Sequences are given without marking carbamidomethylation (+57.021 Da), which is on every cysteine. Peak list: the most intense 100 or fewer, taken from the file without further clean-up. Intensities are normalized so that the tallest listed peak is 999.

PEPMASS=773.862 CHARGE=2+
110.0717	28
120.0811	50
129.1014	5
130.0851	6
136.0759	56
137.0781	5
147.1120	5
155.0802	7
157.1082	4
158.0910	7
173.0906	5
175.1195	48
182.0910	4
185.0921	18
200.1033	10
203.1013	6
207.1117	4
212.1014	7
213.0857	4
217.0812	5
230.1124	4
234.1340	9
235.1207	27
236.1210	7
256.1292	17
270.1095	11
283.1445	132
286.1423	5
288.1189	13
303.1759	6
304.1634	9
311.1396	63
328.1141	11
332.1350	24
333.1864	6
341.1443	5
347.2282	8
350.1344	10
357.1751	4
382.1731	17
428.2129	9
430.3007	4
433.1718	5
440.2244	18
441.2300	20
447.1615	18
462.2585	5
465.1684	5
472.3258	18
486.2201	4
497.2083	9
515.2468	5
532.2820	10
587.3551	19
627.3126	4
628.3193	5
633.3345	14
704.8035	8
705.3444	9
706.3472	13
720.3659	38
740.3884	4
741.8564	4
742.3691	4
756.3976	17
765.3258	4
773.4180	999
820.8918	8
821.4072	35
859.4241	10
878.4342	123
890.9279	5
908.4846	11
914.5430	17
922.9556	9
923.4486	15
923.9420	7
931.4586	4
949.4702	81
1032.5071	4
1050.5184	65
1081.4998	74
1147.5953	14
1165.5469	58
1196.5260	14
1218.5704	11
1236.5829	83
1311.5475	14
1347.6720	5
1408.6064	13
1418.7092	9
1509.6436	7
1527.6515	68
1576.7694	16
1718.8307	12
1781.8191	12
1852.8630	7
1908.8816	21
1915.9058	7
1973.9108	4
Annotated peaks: a2 = 283.1445, y8 = 878.4342, y12 = 1236.5829, y9 = 949.4702, y10 = 1050.5184, b2 = 311.1396, y11 = 1165.5469, immonium Y = 136.0759, immonium F = 120.0811, y1 = 175.1195, y6 = 720.3659, y7 = 821.4072, TT-H2O internal = 185.0921, b3 = 382.1731, y5 = 633.3345, ADT internal = 288.1189, y12-H2O = 1218.5704, ADT-H2O internal = 270.1095, YAD internal = 350.1344, y4 = 532.2820, b4 = 497.2083, TQ-H2O internal = 212.1014, y1-NH3 = 158.0910, TA-H2O internal = 155.0802, y2 = 303.1759, TT internal = 203.1013, immonium Y isotope = 137.0781, DT internal = 217.0812, TA internal = 173.0906, y1-H2O = 157.1082, TQ internal = 230.1124, y10-H2O = 1032.5071, y9-H2O = 931.4586
Leading candidate: FYADTAGTSTTQQR [very high]
Modifications: none | Molecular formula: C65H99N19O25 | Backbone bonds with an ion: 11 of 13 | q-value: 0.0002 | Protein: Protease TldD (SRIMR7_32020, A0ABY3Z9K6) | Protein positions: 177-190

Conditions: Sample origin: Streptomyces rimosus subsp. rimosus. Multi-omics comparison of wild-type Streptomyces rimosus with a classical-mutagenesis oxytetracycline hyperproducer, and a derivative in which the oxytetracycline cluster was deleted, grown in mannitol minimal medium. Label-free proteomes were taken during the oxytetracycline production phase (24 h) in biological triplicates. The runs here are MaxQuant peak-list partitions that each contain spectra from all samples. Sample details: material: cells. Digested with trypsin. Instrument = Q Exactive HF. The software merged each recognised isotope cluster into one peak at charge 1.